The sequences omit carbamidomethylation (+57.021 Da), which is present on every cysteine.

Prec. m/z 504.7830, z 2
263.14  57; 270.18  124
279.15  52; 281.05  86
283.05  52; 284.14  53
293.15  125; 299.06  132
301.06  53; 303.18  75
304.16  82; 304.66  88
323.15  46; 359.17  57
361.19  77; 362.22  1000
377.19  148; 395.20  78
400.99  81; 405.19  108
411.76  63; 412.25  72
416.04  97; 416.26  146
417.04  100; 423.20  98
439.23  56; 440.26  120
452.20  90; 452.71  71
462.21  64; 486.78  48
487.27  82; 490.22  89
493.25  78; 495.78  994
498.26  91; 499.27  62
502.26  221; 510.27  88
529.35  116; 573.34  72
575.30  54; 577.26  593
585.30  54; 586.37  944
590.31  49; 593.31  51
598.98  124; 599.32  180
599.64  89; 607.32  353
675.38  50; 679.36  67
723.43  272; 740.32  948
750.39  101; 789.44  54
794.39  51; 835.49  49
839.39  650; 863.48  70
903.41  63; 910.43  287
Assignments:
y2: 303.18
y3: 416.26
y4: 529.35
y5: 586.37
y6: 723.43
y6++: 362.22
y7++: 411.76
y8++: 440.26
b4: 423.20
b6: 593.31
b4-H2O: 405.19
b5-H2O: 462.21
b6-H2O: 575.30
p-H2O++: 495.78
First choice: EGVHGIIQR
Reliability: 99%
Mods: none
Molecular formula: C43H73N15O13
Calculated mass: 1007.5512 Da
Precursor error: +0.2 ppm
Explained intensity: 39%
Cleavages seen: 7 of 8
Precursor neutral mass: 1007.551 Da
Order taken from the database: Q8-R9

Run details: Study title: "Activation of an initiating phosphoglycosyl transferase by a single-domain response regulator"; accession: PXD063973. Species: Myxococcus xanthus DK 1622. Experimental condition: strain: DK1622 background; material: cells. Protease used: trypsin. MS2 spectra: HCD, acquired on Orbitrap Exploris 480.